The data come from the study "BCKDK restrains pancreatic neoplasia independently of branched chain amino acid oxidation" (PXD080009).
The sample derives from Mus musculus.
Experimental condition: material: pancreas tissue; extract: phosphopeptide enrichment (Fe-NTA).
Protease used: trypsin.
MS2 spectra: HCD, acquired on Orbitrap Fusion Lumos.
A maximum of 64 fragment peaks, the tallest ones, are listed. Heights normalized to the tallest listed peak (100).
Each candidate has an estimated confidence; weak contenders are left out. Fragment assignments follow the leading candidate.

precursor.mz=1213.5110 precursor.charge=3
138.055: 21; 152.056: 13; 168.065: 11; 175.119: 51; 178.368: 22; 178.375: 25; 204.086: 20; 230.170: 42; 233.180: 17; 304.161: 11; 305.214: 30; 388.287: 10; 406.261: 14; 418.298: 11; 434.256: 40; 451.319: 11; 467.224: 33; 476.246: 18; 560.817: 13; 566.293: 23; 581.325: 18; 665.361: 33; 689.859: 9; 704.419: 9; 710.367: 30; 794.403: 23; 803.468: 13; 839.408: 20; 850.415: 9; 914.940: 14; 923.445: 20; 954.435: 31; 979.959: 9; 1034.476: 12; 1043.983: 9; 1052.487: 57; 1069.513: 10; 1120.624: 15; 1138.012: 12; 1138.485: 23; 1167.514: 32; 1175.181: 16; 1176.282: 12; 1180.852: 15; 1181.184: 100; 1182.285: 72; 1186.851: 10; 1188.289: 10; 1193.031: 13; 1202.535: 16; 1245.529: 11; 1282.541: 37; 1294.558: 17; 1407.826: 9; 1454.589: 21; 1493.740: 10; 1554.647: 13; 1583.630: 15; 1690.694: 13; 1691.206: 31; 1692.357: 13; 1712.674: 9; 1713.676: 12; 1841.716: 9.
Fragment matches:
mz,ion
1052.487,y8
175.119,y1
434.256,b1
1282.541,y10
665.361,y5
467.224,y3
1167.514,y9
954.435,b5
305.214,cleaved tag
710.367,b3
1138.485,b7-98
566.293,y4
794.403,y6
1454.589,y12
839.408,b4
923.445,y7
581.325,b2
1583.630,y13
1180.852,prec-98^3
406.261,a1
914.940,b10-98^2
1193.031,y17-18^2
1034.476,y8-18
1713.676,y14 M+1
304.161,y2
850.415,b9-98^2
1043.983,b12-98^2
1841.716,y15
1712.674,y14
Rank 1: [TMTpro]-EFEEDS[Phospho]DEK[TMTpro]EEEGDDDEEEVVYER
Confidence: almost certain
Modified residues: a TMTpro tag on the N-terminus, phosphorylation on S6 and a TMTpro tag on K9
Chemical formula: C136[13C]14H223N30[15N]4O68P
Monoisotopic mass: 3637.5126 Da
Precursor mass error: -0.4 ppm
Share of listed intensity explained: 50%
Protein: 17S U2 SnRNP complex component HTATSF1 (Htatsf1, Q8BGC0)
Protein positions: 616-639
Residues whose order the peaks leave open: S6-K9, G13-D14